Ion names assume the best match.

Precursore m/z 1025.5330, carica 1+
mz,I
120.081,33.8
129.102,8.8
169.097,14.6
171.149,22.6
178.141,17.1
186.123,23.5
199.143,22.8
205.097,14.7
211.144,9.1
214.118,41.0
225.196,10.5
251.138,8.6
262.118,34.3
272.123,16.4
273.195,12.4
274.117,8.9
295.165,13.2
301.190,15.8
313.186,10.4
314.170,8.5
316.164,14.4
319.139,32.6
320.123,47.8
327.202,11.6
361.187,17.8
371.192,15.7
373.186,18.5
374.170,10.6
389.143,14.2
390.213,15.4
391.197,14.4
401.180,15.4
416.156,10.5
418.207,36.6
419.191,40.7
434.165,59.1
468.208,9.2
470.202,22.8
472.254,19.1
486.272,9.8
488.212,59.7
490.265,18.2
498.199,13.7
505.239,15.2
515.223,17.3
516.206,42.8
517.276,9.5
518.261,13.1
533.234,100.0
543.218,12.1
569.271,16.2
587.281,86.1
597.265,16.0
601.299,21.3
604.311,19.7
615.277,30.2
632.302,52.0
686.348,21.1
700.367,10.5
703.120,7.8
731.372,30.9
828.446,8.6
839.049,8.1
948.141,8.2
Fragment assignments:
m/z 295.165: y(2) +LY
m/z 199.143: b(2) +VV
m/z 314.170: b(3) +D
m/z 371.192: b(4) +G
m/z 518.261: b(5) +F
m/z 632.302: b(6) +N
m/z 731.372: b(7) +V
m/z 490.265: y(4)-H2O
m/z 615.277: b(6)-NH3
m/z 171.149: a(2)
m/z 604.311: a(6)
m/z 120.081: imm(F)
Peptide call: VVDGFNVLY
Probability correct: 99%
Could also be: none in contention
Molecular formula: C49H72N10O14 | Mass error: +2.7 ppm | Matched intensity: 20% | Backbone bonds with an ion: 6 of 8 | Species: Homo sapiens

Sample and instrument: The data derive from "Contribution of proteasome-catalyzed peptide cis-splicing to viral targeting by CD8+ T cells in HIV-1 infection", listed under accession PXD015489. Source species: Homo sapiens. The sample: strain: C8166; material: T cell line cells; treatment: uninfected; extract: HLA class I-bound peptides (W6/32 immunoprecipitation). The samples were not digested with a protease. Spectra from Orbitrap Fusion Lumos.